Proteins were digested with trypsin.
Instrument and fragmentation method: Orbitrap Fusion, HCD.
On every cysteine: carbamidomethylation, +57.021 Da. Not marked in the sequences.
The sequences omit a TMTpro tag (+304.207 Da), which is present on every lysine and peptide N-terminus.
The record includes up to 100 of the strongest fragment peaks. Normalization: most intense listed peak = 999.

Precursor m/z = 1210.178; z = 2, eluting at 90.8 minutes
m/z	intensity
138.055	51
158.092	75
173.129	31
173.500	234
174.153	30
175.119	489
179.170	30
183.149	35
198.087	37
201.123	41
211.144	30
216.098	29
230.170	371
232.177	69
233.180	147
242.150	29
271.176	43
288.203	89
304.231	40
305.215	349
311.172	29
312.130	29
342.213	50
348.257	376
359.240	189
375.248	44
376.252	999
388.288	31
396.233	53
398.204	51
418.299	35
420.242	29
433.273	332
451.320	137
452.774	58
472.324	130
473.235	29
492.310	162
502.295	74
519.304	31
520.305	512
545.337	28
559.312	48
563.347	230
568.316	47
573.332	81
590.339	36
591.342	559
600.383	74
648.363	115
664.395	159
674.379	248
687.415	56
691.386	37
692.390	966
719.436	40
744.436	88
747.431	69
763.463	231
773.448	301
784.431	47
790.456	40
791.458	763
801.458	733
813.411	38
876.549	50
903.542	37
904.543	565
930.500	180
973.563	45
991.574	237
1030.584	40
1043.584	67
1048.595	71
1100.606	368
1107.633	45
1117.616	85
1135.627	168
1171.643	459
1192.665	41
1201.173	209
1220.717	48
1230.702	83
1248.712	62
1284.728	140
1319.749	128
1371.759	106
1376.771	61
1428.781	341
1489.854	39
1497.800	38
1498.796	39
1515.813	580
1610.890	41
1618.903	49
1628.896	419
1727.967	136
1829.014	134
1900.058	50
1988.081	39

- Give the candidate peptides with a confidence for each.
  1. AGSATVLSGSIAGLEGGSQLALR (99%)

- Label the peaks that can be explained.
    376.252 b1+
  692.390 b5+
  791.458 b6+
  801.458 y8+
  1515.813 y16+
  904.543 b7+
  591.342 b4+
  520.305 b3+
  175.119 y1+
  1171.643 y12+
  1628.896 y17+
  348.257 a1+
  1100.606 y11+
  305.215 intact tag
  1428.781 y15+
  433.273 b2+
  773.448 b6-H2O+
  674.379 b5-H2O+
  991.574 b8+
  763.463 a6+
  563.347 a4+
  1201.173 precursor-H2O++
  359.240 y3+
  930.500 y9+
  1135.627 b10+
  492.310 a3+
  664.395 a5+
  1284.728 y13+
  1727.967 y18+
  1829.014 y19+
  472.324 y4+
  1319.749 b12+
  1371.759 y14+
  288.203 y2+
  744.436 y7+
  1117.616 b10-H2O+
  1230.702 b11-H2O+
  573.332 b4-H2O+
  158.092 y1-NH3+
  502.295 b3-H2O+
  600.383 y5+
  1048.595 b9+
  1043.584 y10+
  1248.712 b11+
  1376.771 b13+
  687.415 y6+
  342.213 y3-NH3+
  876.549 a7+
  1900.058 y20+
  1618.903 b15+
  1220.717 a11+
  784.431 y8-NH3+
  973.563 b8-H2O+
  1107.633 a10+
  271.176 y2-NH3+
  201.123 internal TV
  1610.890 y17-H2O+
  1030.584 b9-H2O+
  1498.796 y16-NH3+
  1489.854 b14+
  1497.800 y16-H2O+
  198.087 internal SQ-H2O
  173.129 internal TV-CO
  216.098 internal SQ
  242.150 internal QL

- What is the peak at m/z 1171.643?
  The peak at m/z 1171.643 is assigned to y12+, which represents the last 12 residues (AGLEGGSQLALR), charge 1+.